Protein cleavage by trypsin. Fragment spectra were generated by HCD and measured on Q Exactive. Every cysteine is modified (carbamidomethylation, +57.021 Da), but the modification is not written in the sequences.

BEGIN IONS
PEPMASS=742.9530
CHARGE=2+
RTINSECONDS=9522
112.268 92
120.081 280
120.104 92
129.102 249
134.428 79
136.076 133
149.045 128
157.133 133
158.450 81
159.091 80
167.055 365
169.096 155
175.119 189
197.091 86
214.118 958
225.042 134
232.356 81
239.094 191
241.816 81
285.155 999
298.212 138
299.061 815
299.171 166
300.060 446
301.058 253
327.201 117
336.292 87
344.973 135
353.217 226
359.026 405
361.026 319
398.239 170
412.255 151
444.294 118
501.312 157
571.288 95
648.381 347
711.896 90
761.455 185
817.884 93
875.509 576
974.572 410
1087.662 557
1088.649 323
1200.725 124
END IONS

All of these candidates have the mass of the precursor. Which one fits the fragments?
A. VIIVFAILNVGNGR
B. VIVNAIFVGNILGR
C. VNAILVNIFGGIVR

Option: C; peptide: VNAILVNIFGGIVR. For the b and y ions, the match counts are 1 for A, 2 for B and 12 for C.

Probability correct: 99%
Peaks accounted for:
- b3, 285.155
- b2, 214.118
- y8, 875.509
- y10, 1087.662
- y9, 974.572
- y6, 648.381
- F immonium, 120.081
- y1, 175.119
- y7, 761.455
- b4, 398.239
- internal NAI, 299.171
- y5, 501.312
- internal NAIL, 412.255
- internal AIL, 298.212
- y11, 1200.725
- y4, 444.294
- internal LVN, 327.201
- b2-NH3, 197.091